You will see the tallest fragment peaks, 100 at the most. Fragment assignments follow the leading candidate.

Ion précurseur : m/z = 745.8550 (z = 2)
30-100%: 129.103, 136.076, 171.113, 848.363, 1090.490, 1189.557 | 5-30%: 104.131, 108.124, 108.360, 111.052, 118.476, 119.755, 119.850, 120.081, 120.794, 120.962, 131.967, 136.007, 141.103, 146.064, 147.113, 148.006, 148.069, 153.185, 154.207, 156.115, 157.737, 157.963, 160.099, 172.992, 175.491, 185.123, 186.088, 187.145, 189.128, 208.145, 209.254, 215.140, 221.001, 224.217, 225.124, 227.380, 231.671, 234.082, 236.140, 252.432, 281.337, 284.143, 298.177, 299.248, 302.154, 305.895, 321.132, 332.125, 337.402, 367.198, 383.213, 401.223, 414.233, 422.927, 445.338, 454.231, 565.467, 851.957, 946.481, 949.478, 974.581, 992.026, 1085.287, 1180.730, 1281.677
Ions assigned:
120.081 → immonium F
129.103 → y1-H2O
136.076 → immonium Y
146.064 → a1
147.113 → y1
284.143 → b2-H2O
302.154 → b2
367.198 → y3
383.213 → b3-H2O
401.223 → b3
454.231 → y4
848.363 → y7
1090.490 → y9
1189.557 → y10
Proposed peptide: [+42.0106]-MKVELC[+57.0215]SFSGYK
Reliability: very likely
PTMs: acetylation on the N-terminus and carbamidomethylation on C6
Elemental formula: C66H103N15O20S2
Precursor error: +0.6 ppm
Intensity explained: 45%
Bonds covered: 6 of 11
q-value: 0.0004
From protein: Large ribosomal subunit protein eL24 (Rpl24, Q8BP67)
Organism: Mus musculus
Observed mass: 1489.695 Da
Stretches of unproven order: M1-K2, E4-L5, C6-F8, G10-Y11

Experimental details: Taxonomy: Mus musculus. Digestion enzyme: trypsin. Data were collected on Q Exactive HF. Charge deconvolution was applied to those fragments whose charge was readable.